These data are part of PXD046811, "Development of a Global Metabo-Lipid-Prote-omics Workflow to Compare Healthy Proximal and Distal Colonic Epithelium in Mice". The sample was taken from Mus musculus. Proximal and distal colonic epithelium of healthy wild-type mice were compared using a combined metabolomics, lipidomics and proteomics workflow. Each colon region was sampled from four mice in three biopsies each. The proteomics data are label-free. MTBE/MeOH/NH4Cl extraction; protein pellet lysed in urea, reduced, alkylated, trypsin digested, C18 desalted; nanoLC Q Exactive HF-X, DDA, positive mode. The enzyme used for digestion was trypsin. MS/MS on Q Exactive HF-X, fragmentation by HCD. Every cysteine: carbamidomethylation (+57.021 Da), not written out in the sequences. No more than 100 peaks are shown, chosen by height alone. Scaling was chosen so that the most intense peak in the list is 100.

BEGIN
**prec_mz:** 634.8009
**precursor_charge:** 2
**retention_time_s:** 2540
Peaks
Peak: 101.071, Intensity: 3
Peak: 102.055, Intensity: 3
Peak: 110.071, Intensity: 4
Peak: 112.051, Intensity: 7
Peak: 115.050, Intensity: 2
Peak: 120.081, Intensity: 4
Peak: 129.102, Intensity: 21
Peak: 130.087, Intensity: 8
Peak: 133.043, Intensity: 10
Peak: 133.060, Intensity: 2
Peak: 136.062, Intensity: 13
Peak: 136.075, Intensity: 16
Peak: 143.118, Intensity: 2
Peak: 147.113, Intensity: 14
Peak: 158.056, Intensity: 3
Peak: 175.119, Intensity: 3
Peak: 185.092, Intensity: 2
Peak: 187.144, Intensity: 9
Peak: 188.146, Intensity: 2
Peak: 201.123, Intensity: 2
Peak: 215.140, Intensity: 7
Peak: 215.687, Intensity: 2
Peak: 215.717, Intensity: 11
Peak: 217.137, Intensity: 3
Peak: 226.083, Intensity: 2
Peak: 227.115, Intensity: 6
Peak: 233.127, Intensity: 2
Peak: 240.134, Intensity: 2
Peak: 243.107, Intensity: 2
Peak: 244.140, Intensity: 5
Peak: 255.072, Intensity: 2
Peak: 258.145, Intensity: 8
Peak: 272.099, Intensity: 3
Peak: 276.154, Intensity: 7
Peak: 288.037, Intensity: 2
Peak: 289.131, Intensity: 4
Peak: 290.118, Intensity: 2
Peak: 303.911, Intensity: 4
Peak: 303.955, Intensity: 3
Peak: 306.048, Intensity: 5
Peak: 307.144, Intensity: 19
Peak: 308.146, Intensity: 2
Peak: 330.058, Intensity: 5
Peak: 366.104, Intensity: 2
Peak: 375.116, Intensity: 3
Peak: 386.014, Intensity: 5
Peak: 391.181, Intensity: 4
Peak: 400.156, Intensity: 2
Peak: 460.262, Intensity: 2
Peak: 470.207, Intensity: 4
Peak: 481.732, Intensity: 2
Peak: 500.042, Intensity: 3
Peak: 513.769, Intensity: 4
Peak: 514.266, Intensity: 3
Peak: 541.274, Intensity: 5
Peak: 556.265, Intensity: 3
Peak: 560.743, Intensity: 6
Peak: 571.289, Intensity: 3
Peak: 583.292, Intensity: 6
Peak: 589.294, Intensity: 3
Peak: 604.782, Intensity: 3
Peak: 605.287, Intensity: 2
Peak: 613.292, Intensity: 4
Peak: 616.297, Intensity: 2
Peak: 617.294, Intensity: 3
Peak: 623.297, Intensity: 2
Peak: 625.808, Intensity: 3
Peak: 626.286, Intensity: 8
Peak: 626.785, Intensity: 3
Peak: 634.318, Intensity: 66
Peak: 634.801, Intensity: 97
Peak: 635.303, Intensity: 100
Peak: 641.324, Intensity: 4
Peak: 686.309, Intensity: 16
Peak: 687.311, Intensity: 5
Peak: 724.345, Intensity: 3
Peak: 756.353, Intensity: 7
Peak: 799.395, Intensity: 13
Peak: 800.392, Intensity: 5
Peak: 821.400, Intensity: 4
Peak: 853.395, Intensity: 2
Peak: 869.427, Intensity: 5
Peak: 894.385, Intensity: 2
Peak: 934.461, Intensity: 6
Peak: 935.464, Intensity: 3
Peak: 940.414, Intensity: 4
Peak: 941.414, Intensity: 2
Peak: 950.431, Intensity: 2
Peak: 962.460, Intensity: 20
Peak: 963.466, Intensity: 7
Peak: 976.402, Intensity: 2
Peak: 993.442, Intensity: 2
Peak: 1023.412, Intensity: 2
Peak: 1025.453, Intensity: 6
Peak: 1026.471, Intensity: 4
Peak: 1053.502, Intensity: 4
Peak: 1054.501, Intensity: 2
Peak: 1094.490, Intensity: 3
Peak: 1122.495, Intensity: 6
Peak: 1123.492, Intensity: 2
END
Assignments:
147.113  y(1)+ +K
307.144  y(2)+ +C
470.207  y(3)+ +Y
583.292  y(4)+ +L
1025.453  y(8)+
244.140  b(2)+ +SR
571.289  b(5)+ +PTE
686.309  b(6)+ +D
799.395  b(7)+ +L
962.460  b(8)+ +Y
481.732  b(8)++
1122.495  b(9)+ +C
129.102  y(1)-H2O+
130.087  y(1)-NH3+
289.131  y(2)-H2O+
290.118  y(2)-NH3+
227.115  b(2)-NH3+
934.461  a(8)+
1094.490  a(9)+
626.286  prec-NH3++
634.801  prec++
556.265  int. PTEDL
102.055  immonium E
133.043  immonium C(cam)
136.075  immonium Y
308.146  y(2)+ 13C
626.785  prec-NH3++ 13C
635.303  prec++ 13C
687.311  b(6)+ 13C
800.392  b(7)+ 13C
935.464  a(8)+ 13C
963.466  b(8)+ 13C
1123.492  b(9)+ 13C
Top hit: SRPTEDLYCK
Est. probability: 99%
Other possibilities: n/a
PTMs: only the fixed ones; Elemental formula: C53H85N15O19S; Calculated monoisotopic mass: 1267.5867 Da; Cleavages seen: 6 of 9; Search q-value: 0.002; Protein: Laminin subunit alpha-5 (Lama5, Q61001); Location: 79-88; Organism: Mus musculus; Observed mass: 1267.587 Da; Cleavage: one end was not made by the enzyme; Stretches of unproven order: S1-R2, P3-E5